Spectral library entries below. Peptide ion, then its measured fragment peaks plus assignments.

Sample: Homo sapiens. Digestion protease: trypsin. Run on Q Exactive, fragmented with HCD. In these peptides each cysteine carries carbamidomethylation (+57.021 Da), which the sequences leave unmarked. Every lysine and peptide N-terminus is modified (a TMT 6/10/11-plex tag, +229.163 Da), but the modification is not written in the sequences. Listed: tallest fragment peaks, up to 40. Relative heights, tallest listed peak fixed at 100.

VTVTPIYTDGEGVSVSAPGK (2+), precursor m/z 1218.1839
```
mz 124.087 abund 6
mz 230.171 abund 61 cleaved tag
mz 301.244 abund 16 a1+
mz 329.239 abund 27 b1+
mz 365.239 abund 8
mz 376.276 abund 19 y1+
mz 386.258 abund 5
mz 393.234 abund 17
mz 430.287 abund 31 b2+
mz 485.331 abund 4
mz 501.361 abund 11 a3+
mz 511.345 abund 7 b3-H2O+
mz 529.356 abund 42 b3+
mz 530.352 abund 100 y3+
mz 586.375 abund 10
mz 588.357 abund 10
mz 601.389 abund 20 y4+
mz 602.402 abund 11
mz 603.372 abund 4
mz 612.393 abund 7 b4-H2O+
mz 630.404 abund 56 b4+
mz 688.420 abund 27 y5+
mz 703.385 abund 7
mz 704.410 abund 4
mz 732.415 abund 15
mz 787.490 abund 6 y6+
mz 812.544 abund 5 a6+
mz 840.541 abund 16 b6+
mz 855.495 abund 7
mz 874.521 abund 16 y7+
mz 940.508 abund 5
mz 990.012 abund 7
mz 1003.608 abund 8 b7+
mz 1030.613 abund 9 y9+
mz 1053.603 abund 5
mz 1186.125 abund 14
mz 1432.750 abund 5 y13+
mz 1488.748 abund 7
mz 1595.816 abund 4 y14+
mz 1805.950 abund 9 y16+
```
Probability: 99%